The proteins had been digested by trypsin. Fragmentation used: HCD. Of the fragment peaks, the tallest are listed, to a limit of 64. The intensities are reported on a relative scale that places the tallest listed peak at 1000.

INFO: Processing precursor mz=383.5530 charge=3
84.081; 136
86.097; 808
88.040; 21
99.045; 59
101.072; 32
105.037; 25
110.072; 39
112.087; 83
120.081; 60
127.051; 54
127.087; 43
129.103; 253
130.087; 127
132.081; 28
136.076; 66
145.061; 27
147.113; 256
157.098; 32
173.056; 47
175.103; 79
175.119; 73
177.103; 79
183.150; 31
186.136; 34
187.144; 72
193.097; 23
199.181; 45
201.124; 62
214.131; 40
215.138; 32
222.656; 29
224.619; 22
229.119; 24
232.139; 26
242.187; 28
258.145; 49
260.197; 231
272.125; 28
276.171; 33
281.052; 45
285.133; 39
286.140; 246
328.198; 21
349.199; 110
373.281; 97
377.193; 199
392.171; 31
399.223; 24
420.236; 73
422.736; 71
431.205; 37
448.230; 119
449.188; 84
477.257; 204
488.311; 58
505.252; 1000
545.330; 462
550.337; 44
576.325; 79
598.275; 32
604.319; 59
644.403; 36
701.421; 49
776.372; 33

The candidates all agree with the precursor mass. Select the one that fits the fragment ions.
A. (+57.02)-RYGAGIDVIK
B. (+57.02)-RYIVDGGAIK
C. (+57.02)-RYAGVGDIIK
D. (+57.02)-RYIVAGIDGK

C, namely (+57.02)-RYAGVGDIIK. Count the b and y ions that match: 6 for A, 4 for B, 15 for C and 3 for D.

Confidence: 90%
Fragment matches:
immonium K-NH3	84.081
immonium L/I	86.097
immonium D	88.040
immonium R-NH3	112.087
y(1)-H2O	129.103
y(1)-NH3	130.087
immonium Y	136.076
internal GD-CO	145.061
y(1)	147.113
internal GV	157.098
internal GD	173.056
a(1)	186.136
y(3)^2+	187.144
internal DI-CO	201.124
b(1)	214.131
b(3)^2+	224.619
internal DI	229.119
y(2)-H2O	242.187
y(2)	260.197
internal VGD	272.125
internal GDI	286.140
a(2)	349.199
y(3)	373.281
b(2)	377.193
internal GDII	399.223
a(3)	420.236
b(3)-NH3	431.205
b(3)	448.230
a(4)	477.257
y(4)	488.311
b(4)	505.252
y(5)	545.330
a(5)	576.325
b(5)	604.319
y(6)	644.403
y(7)	701.421
b(7)	776.372